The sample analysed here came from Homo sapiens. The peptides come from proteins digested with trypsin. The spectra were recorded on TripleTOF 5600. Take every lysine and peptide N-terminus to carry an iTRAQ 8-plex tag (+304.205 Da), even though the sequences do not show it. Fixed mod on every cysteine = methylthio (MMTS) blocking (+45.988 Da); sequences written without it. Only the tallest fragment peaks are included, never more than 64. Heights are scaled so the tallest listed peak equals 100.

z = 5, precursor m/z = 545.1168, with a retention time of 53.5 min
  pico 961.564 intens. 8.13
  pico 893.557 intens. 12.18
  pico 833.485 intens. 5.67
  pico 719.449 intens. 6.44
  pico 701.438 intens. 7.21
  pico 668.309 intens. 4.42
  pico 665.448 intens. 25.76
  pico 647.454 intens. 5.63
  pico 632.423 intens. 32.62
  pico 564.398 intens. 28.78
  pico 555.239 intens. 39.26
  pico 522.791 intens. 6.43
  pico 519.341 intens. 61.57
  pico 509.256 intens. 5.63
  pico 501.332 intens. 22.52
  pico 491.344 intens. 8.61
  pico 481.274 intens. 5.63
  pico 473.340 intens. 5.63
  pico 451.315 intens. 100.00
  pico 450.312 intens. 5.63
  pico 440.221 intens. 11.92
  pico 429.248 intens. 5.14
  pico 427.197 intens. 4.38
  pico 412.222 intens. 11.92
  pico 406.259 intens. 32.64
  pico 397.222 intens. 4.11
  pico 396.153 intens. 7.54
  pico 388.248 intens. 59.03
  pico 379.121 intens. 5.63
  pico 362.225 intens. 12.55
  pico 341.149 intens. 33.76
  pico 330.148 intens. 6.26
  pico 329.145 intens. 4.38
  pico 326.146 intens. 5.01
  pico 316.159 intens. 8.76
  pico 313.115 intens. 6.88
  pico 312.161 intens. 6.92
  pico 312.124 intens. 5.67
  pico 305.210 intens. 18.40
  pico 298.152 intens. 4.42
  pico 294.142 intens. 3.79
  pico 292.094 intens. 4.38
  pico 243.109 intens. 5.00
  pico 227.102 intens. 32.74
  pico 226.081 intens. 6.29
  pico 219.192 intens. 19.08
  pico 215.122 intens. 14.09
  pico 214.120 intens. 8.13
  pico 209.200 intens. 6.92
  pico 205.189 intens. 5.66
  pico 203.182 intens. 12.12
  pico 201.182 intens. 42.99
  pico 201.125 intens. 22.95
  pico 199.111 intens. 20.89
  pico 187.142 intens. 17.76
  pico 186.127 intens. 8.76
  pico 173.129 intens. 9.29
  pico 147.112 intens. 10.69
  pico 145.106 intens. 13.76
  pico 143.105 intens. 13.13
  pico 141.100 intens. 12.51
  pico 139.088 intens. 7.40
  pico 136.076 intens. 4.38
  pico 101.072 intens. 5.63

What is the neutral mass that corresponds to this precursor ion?
Result 2720.548 Da; calc: (m/z − 1.00728) × 5.

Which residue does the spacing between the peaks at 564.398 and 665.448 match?
A residue mass of 101.048, that of threonine (T), matches the observed gap of 101.050.

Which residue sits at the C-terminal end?
K, lysine.

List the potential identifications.
TILSNQTVDIPENVDITLK (prob. 99%)

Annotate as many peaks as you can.
451.32 y1, 519.34 b2, 555.24 int. PENVD, 406.26 b1, 632.42 b3, 564.40 y2, 665.45 y3, 501.33 b2-H2O, 305.21 intact tag, 893.56 y5, 491.34 a2, 961.56 b6, 701.44 b4-H2O, 719.45 b4, 833.49 b5, 329.15 int. NVD

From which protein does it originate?
Large ribosomal subunit protein uL6 (RPL9, P32969), residues 3 to 21.

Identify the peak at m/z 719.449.
mz=719.449; ion=b4; description=the first 4 residues (TILS), charge 1+

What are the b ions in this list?
b1, b2, b3, b4, b5 and b6.

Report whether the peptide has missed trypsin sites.
Missed sites: 0.